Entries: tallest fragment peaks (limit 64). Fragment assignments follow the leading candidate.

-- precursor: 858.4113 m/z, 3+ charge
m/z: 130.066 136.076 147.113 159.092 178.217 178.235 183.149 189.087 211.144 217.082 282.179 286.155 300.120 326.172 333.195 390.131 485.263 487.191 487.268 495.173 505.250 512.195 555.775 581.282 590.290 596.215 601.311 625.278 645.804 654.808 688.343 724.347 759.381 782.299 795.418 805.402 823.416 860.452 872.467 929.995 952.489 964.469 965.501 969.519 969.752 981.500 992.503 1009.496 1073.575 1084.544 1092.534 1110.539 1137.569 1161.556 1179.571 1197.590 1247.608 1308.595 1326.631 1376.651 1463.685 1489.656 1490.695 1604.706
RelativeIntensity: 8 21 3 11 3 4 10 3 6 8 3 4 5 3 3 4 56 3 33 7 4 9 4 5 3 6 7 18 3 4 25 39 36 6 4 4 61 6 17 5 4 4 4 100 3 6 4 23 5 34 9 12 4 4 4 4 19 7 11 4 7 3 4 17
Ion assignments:
147.113	y1 +K
333.195	y2 +W
487.268	y4 +PG
601.311	y5 +N
688.343	y6 +S
759.381	y7 +A
872.467	y8 +L
969.519	y9 +P
485.263	y9(2+)
1084.544	y10 +D
1247.608	y11 +Y
1376.651	y12 +E
1463.685	y13 +S
512.195	b4
625.278	b5 +L
724.347	b6 +V
823.416	b7 +V
1009.496	b8 +W
505.250	b8(2+)
1110.539	b9 +T
555.775	b9(2+)
1604.706	b13
952.489	y9-NH3
805.402	b7-H2O
1092.534	b9-H2O
1179.571	b10-H2O
590.290	b10-H2O(2+)
654.808	b11-H2O(2+)
795.418	a7
981.500	a8
183.149	PL-CO internal
189.087	TS internal
211.144	PL internal
217.082	SE internal
282.179	PLA internal
286.155	VW internal
326.172	DPL internal
495.173	SEYD internal
136.076	Y immonium
159.092	W immonium
Match: DMQHLVVWTSEYDPLASNPGWK, near certain
Modifications: none
Chemical formula: C117H169N29O35S
Calculated monoisotopic mass: 2572.2057 Da
Share of listed intensity explained: 85%
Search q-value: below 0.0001
Protein match: Neuroendocrine convertase 1 (Pcsk1, P63239)
Species: Mus musculus
Neutral mass: 2572.212 Da
Residues whose order the peaks leave open: D1-H4, P19-G20

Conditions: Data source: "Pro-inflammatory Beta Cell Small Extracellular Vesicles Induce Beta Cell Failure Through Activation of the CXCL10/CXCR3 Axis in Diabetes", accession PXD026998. Source species: Mus musculus. Sample details: strain: MIN6; material: small extracellular vesicles from beta cells; treatment: pro-inflammatory cytokines. The proteins underwent trypsin digestion. Instrument = Orbitrap Fusion Lumos; fragmentation = HCD.